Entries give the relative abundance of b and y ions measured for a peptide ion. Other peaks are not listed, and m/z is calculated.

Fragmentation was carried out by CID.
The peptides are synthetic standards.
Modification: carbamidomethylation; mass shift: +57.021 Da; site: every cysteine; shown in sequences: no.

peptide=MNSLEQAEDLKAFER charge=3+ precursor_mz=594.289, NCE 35
175.1190:3 y1
226.1186:1 y3 2+
246.0907:98 b2
261.6372:1 y4 2+
304.1616:2 y2
325.6847:9 y5 2+
333.1227:35 b3
382.2267:89 y6 2+
439.7402:40 y7 2+
446.2068:13 b4
451.2299:13 y3
504.2614:34 y8 2+
522.2671:45 y4
539.7800:90 y9 2+
575.2494:11 b5
603.8093:78 y10 2+
630.3005:2 b11 2+
650.3621:16 y5
665.8190:2 b12 2+
668.3306:459 y11 2+
703.3079:5 b6
724.8726:256 y12 2+
739.3532:4 b13 2+
763.4461:11 y6
768.3887:999 y13 2+
774.3451:5 b7
803.8745:2 b14 2+
825.4101:480 y14 2+
878.4730:3 y7
903.3876:8 b8
1007.5156:5 y8
1018.4146:14 b9
1078.5527:2 y9
1131.4987:2 b10
1206.6113:1 y10

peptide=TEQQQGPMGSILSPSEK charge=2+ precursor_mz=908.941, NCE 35
276.1554:18 y2
359.1561:25 b3
363.1874:44 y3
459.2505:10 y9 2+
460.2402:759 y4
487.2147:97 b4
547.2722:777 y5
573.2972:5 y11 2+
615.2733:213 b5
660.3563:325 y6
672.2947:90 b6
729.8665:93 y14 2+
769.3475:5 b7
773.4404:135 y7
793.8958:426 y15 2+
858.4171:20 y16 2+
860.4724:105 y8
917.4938:277 y9
957.4095:37 b9
1044.4415:57 b10
1048.5343:20 y10
1145.5870:416 y11
1157.5255:157 b11
1202.6085:999 y12
1270.6096:576 b12
1330.6671:281 y13
1357.6416:553 b13
1454.6945:15 b14
1458.7257:90 y14
1541.7264:13 b15
1586.7843:10 y15
1670.7690:51 b16

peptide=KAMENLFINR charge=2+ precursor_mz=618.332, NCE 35
175.1190:35 y1
200.1394:61 b2
289.1619:187 y2
331.1798:44 b3
344.1783:5 b6 2+
388.7243:20 y6 2+
402.2459:309 y3
453.2456:10 y7 2+
460.2224:137 b4
474.2546:6 b8 2+
518.7659:14 y8 2+
531.2761:33 b9 2+
549.3143:774 y4
554.2844:37 y9 2+
574.2654:109 b5
662.3984:348 y5
687.3494:120 b6
776.4413:773 y6
834.4178:105 b7
905.4839:521 y7
947.5019:115 b8
1036.5244:921 y8
1061.5448:83 b9
1107.5615:999 y9

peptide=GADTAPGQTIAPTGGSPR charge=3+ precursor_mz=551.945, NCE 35
175.1190:10 y1
237.1270:19 y5 2+
244.0928:65 b3
272.1717:9 y2
287.6508:5 y6 2+
336.1772:730 y7 2+
345.1405:168 b4
359.2037:10 y3
371.6957:149 y8 2+
416.1776:999 b5
416.2252:999 y4
428.2378:10 y9 2+
473.2467:150 y5
478.7616:29 y10 2+
513.2303:57 b6
542.7909:460 y11 2+
570.2518:17 b7
571.3016:20 y12 2+
574.2944:57 y6
619.8280:457 y13 2+
655.3466:115 y14 2+
671.3471:304 y7
698.3104:30 b8
705.8704:51 y15 2+
742.3842:118 y8
763.3839:77 y16 2+
799.3581:4 b9
855.4683:12 y9
912.4421:22 b10
956.5160:7 y10
983.4792:40 b11

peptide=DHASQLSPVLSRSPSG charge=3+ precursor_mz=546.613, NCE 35
163.0713:11 y2
206.0848:4 b4 2+
252.1323:13 y5 2+
253.0931:21 b2
260.1241:119 y3
270.1141:15 b5 2+
324.1302:22 b3
326.6561:30 b6 2+
347.1561:189 y4
352.1903:127 y7 2+
370.1721:246 b7 2+
411.1623:30 b4
418.6985:124 b8 2+
450.2509:999 y9 2+
468.2327:334 b9 2+
493.7669:168 y10 2+
503.2572:230 y5
524.7747:777 b10 2+
539.2208:32 b5
550.3090:4 y11 2+
568.2908:308 b11 2+
590.2892:433 y6
614.3383:30 y12 2+
646.3413:300 b12 2+
652.3049:137 b6
657.8542:200 y13 2+
689.8573:671 b13 2+
693.3728:17 y14 2+
703.3734:267 y7
738.3837:25 b14 2+
739.3369:587 b7
761.9023:29 y15 2+
802.4418:51 y8
836.3897:29 b8
899.4945:174 y9
935.4581:109 b9
986.5266:4 y10
1048.5422:3 b10
1099.6106:1 y11

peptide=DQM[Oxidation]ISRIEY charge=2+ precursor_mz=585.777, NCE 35
182.0812:80 y1
244.0928:93 b2
311.1237:92 y2
334.1741:3 y5 2+
374.1763:72 b6 2+
390.7162:8 y6 2+
391.1282:132 b3
424.2078:63 y3
430.7184:74 b7 2+
464.2339:31 y7 2+
495.2397:999 b8 2+
504.2122:135 b4
528.2631:51 y8 2+
580.3090:41 y4
591.2443:12 b5
667.3409:270 y5
747.3454:162 b6
780.4250:144 y6
860.4294:506 b7
927.4604:142 y7
989.4720:272 b8
1055.5190:1 y8

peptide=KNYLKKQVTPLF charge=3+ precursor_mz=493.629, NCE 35
136.0744:1 imm. Y
166.0863:156 y1
243.1452:3 b2
260.1499:1 b4 2+
279.1703:12 y2
324.1974:2 b5 2+
376.2231:32 y3
388.2449:18 b6 2+
406.2085:8 b3
452.2742:7 b7 2+
477.2708:22 y4
480.7975:4 y8 2+
501.8084:30 b8 2+
519.2925:15 b4
537.3395:3 y9 2+
552.3322:72 b9 2+
576.3392:13 y5
600.8586:31 b10 2+
618.8712:8 y10 2+
647.3875:19 b5
657.4006:999 b11 2+
675.8926:112 y11 2+
704.3978:2 y6
775.4825:8 b6
832.4927:3 y7
903.5411:1 b7
960.5877:1 y8
1002.6095:1 b8
1073.6718:1 y9
1103.6571:2 b9

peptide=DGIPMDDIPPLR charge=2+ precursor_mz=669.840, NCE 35
286.1397:35 b3
288.2030:11 y2
383.1925:3 b4
385.2558:9 y3
413.2269:2 y7 2+
478.7471:2 y8 2+
482.3085:185 y4
514.2330:13 b5
527.2735:999 y9 2+
583.8156:12 y10 2+
595.3926:23 y5
612.3263:3 y11 2+
629.2599:23 b6
710.4196:9 y6
744.2869:10 b7
825.4465:19 y7
857.3710:124 b8
954.4237:4 b9
956.4870:8 y8
1051.4764:5 b10
1053.5398:235 y9
1164.5605:16 b11
1166.6238:1 y10